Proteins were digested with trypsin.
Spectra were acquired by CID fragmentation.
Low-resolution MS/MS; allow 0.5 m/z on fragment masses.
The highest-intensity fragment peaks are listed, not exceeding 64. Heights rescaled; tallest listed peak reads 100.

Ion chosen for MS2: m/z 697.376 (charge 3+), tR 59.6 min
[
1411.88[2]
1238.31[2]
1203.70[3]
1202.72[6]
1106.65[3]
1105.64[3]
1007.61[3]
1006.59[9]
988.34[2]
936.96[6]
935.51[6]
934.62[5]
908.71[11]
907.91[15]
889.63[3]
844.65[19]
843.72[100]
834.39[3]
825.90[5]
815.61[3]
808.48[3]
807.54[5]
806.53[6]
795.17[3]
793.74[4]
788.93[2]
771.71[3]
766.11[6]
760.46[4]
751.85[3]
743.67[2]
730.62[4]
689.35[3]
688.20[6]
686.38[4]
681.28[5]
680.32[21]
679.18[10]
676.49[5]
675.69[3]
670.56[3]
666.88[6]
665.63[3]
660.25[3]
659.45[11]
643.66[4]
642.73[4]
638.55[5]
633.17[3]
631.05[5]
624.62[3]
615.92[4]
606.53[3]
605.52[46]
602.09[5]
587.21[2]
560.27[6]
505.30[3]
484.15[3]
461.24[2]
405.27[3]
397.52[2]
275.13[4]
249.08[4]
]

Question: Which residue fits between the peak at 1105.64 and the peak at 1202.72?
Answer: Peak-to-peak difference 97.08; matches proline (P), residue mass 97.05.

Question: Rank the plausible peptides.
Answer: YLKPEEKPVAEFVVADGAK
Estimated probability: 99%

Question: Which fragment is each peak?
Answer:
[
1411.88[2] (?)
1238.31[2] (?)
1203.70[3] (y12+i)
1202.72[6] (y12)
1106.65[3] (y11+i)
1105.64[3] (y11)
1007.61[3] (y10+i)
1006.59[9] (y10)
988.34[2] (?)
936.96[6] (b17²⁺)
935.51[6] (y9)
934.62[5] (?)
908.71[11] (?)
907.91[15] (y17²⁺)
889.63[3] (?)
844.65[19] (?)
843.72[100] (y16²⁺)
834.39[3] (?)
825.90[5] (?)
815.61[3] (b14²⁺)
808.48[3] (?)
807.54[5] (?)
806.53[6] (y8)
795.17[3] (y15²⁺)
793.74[4] (?)
788.93[2] (?)
771.71[3] (?)
766.11[6] (b13²⁺)
760.46[4] (b6)
751.85[3] (?)
743.67[2] (?)
730.62[4] (y14²⁺)
689.35[3] (?)
688.20[6] (?)
686.38[4] (?)
681.28[5] (?)
680.32[21] (?)
679.18[10] (?)
676.49[5] (?)
675.69[3] (?)
670.56[3] (?)
666.88[6] (?)
665.63[3] (?)
660.25[3] (y7+i)
659.45[11] (y7)
643.66[4] (?)
642.73[4] (?)
638.55[5] (?)
633.17[3] (?)
631.05[5] (?)
624.62[3] (?)
615.92[4] (?)
606.53[3] (?)
605.52[46] (y17³⁺)
602.09[5] (y12²⁺)
587.21[2] (?)
560.27[6] (y6)
505.30[3] (?)
484.15[3] (?)
461.24[2] (y5)
405.27[3] (b3)
397.52[2] (?)
275.13[4] (y3)
249.08[4] (?)
]